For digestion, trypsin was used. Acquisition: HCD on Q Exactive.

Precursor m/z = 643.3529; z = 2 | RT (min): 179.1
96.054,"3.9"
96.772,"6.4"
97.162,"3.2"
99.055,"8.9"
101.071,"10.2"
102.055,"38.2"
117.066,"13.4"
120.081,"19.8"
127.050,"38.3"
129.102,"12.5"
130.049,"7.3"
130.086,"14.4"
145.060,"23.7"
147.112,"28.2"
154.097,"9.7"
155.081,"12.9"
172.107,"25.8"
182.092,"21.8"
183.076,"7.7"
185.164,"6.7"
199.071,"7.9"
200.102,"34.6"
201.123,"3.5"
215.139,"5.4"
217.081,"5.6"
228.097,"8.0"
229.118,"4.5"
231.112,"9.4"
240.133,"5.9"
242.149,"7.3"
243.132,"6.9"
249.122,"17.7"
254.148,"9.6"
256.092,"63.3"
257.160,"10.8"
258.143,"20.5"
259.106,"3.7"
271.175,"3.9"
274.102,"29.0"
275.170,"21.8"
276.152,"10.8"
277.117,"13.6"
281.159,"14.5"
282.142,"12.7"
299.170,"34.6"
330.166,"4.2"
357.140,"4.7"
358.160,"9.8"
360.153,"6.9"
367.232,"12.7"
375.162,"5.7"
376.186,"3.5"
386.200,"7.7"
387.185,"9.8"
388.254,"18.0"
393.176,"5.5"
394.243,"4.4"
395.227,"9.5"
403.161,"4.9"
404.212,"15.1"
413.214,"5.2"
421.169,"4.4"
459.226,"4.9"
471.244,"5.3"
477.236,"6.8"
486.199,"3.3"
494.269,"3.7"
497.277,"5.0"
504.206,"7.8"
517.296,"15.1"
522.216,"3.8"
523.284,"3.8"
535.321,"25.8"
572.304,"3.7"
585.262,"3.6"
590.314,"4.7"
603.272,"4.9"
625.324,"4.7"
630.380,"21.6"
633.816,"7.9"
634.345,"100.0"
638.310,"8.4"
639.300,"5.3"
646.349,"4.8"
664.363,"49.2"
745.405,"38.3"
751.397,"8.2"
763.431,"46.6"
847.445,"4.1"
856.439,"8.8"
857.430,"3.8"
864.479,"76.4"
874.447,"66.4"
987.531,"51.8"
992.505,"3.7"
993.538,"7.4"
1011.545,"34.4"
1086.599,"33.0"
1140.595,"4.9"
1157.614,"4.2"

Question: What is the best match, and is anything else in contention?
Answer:
  QAVIEDLLQEK	secure

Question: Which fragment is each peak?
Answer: 101.071 a1+; 102.055 imm. E; 129.102 y1-H2O+; 130.086 y1-NH3+; 147.112 y1+; 172.107 a2+; 182.092 b2-H2O+; 183.076 b2-NH3+; 200.102 b2+; 201.123 internal-DL-CO; 215.139 internal-IE-CO; 229.118 internal-DL; 242.149 internal-LQ; 243.132 internal-IE; 258.143 y2-H2O+; 271.175 a3+; 276.152 y2+; 281.159 b3-H2O+; 282.142 b3-NH3+; 299.170 b3+; 358.160 internal-IED; 386.200 y3-H2O+; 387.185 y3-NH3+; 394.243 b4-H2O+; 395.227 b4-NH3+; 404.212 y3+; 471.244 internal-IEDL; 494.269 y8++; 517.296 y4+; 523.284 b5-H2O+; 630.380 y5+; 634.345 prec-H2O++; 638.310 b6-H2O+; 639.300 b6-NH3+; 745.405 y6+; 751.397 b7-H2O+; 856.439 y7-H2O+; 864.479 b8-H2O+; 874.447 y7+; 987.531 y8+; 1086.599 y9+
Likely interfering peptide: GSEFTVEFLQK, 2+, precursor 642.83. Ions: 145.060 b2+; 274.102 b3+; 275.170 y2+; 388.254 y3+; 421.169 b4+; 522.216 b5+; 535.321 y4+; 664.363 y5+; 763.431 y6+; 1011.545 y8+; 1140.595 y9+